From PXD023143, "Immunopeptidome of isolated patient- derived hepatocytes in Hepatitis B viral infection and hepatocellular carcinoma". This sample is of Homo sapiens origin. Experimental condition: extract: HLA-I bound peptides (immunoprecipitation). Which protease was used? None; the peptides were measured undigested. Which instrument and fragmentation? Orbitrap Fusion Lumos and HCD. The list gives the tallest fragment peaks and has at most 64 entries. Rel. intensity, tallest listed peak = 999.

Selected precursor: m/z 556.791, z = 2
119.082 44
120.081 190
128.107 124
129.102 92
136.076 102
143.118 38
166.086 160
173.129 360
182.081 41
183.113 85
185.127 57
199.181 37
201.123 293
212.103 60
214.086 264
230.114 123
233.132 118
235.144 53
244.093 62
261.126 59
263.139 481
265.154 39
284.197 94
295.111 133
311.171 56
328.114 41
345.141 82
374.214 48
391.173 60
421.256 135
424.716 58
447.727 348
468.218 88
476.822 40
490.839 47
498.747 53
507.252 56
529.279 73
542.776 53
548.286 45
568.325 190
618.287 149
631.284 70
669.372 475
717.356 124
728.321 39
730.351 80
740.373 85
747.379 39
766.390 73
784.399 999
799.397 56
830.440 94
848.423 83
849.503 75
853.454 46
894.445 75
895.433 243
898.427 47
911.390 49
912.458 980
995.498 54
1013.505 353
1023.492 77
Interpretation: VTQDTFRVF
Reliability: confident, 99%
Not ruled out: none found
PTMs: none
Monoisotopic mass: 1111.5662 Da
Explained intensity: 64%
Backbone bonds with an ion: 8 of 8
From protein: Inter-alpha-trypsin inhibitor heavy chain H4 (ITIH4, Q3T052)
Neutral mass: 1111.567 Da
Residues whose order the peaks leave open: none
What each peak is: y1 166.086; y2 265.154; y3 421.256; y4 568.325; y5 669.372; y6 784.399; y7 912.458; y8 1013.505; y8^2 507.252; b2 201.123; b7 848.423; b7^2 424.716; y6-H2O 766.390; y7-H2O 894.445; y7-NH3 895.433; y7-H2O^2 447.727; y8-H2O 995.498; y8-NH3^2 498.747; b2-H2O 183.113; b3-H2O 311.171; a2 173.129; TQ-H2O internal 212.103; TQ internal 230.114; QD internal 244.093; TQD internal 345.141; imm F 120.081